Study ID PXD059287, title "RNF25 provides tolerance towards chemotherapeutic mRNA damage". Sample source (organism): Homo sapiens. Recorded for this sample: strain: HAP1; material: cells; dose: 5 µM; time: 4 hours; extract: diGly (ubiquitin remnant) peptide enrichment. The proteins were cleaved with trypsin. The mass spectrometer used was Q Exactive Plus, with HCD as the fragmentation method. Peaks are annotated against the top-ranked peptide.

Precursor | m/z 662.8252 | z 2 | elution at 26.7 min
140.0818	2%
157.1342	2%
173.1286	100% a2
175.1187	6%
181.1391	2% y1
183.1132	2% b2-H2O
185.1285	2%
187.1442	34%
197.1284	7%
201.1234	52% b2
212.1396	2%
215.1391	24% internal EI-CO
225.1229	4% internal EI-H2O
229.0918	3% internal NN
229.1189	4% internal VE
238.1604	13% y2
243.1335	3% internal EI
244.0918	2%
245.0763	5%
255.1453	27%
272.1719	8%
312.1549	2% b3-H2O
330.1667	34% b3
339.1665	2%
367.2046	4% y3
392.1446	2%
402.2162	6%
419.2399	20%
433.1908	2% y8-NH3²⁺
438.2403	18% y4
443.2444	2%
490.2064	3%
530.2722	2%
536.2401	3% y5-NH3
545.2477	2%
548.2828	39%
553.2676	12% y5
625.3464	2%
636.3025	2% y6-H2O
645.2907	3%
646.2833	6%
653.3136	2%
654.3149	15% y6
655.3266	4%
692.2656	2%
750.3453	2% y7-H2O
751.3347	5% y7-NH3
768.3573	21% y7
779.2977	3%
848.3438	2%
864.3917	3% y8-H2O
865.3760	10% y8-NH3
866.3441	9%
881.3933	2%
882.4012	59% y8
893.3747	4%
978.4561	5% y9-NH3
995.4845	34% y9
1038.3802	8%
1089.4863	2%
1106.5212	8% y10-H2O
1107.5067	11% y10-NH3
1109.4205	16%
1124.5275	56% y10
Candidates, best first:
  TVEINNTDAEGR(+6) (confidence 99%)
PTMs: a heavy SILAC label on R12 | Formula: C46[13C]6H87N17O23 | Monoisotopic mass: 1323.6362 Da | Error: -0.3 ppm | Explained intensity: 68% | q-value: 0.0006 | Protein match: Probable aminopeptidase NPEPL1 (NPEPL1, Q8NDH3) | Protein's organism: Homo sapiens | Neutral mass: 1323.636 Da